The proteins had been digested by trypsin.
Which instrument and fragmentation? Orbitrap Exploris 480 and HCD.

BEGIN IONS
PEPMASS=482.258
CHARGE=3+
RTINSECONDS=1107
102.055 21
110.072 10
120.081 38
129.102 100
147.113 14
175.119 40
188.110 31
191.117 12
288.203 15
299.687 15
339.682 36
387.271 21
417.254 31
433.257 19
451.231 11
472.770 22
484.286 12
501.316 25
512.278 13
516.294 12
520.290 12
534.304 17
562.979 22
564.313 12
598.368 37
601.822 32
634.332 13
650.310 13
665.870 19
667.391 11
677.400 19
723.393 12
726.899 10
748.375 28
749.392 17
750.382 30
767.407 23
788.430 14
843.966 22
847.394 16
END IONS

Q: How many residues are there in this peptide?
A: Residues: 12.

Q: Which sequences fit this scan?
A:
- RLYTTDN(-nh3)PNVLR | 0.90

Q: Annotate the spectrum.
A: 175.119 y1, 288.203 y2, 299.687 y5^2, 339.682 y6-NH3^2, 387.271 y3, 433.257 b3, 484.286 y4-NH3, 501.316 y4, 516.294 b4-H2O, 534.304 b4, 598.368 y5, 750.382 b6, 847.394 b7

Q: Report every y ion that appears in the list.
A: y1, y2, y3, y4 and y5.